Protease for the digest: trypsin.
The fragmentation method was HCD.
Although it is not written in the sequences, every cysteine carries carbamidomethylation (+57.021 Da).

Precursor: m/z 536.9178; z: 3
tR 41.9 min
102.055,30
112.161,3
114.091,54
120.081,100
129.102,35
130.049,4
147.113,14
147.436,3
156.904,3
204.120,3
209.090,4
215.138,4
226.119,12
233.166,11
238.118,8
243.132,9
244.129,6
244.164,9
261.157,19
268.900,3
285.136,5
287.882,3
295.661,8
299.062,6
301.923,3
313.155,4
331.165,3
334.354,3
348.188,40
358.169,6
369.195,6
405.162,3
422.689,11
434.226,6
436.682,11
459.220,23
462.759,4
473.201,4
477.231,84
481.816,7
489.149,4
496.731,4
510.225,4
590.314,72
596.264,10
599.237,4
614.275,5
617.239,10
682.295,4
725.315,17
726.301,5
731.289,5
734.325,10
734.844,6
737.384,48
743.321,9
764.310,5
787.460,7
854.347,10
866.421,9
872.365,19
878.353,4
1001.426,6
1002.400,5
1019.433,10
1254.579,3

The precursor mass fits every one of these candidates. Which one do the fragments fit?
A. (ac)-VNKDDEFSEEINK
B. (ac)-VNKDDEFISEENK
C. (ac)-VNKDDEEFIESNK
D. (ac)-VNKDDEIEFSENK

C
Matched b and y ions stand at 6 for A, 6 for B, 15 for C and 7 for D.

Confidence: very strong
Matched peaks: y1 = 147.113, y2 = 261.157, y3 = 348.188, y4 = 477.231, y5 = 590.314, y5(2+) = 295.661, y6 = 737.384, y6(2+) = 369.195, y7 = 866.421, b5 = 614.275, b6 = 743.321, b7 = 872.365, b7(2+) = 436.682, b8 = 1019.433, b8(2+) = 510.225, y1-H2O = 129.102, y2-NH3 = 244.129, y3-NH3 = 331.165, y4-H2O = 459.220, b2-H2O = 238.118, b5-H2O = 596.264, b6-H2O = 725.315, b6-NH3 = 726.301, b7-H2O = 854.347, b8-H2O = 1001.426, b8-NH3 = 1002.400, a1 = 114.091, int. IE-CO = 215.138, int. IE = 243.132, int. NKDD = 473.201, int. DDEE = 489.149, immonium E = 102.055, immonium F = 120.081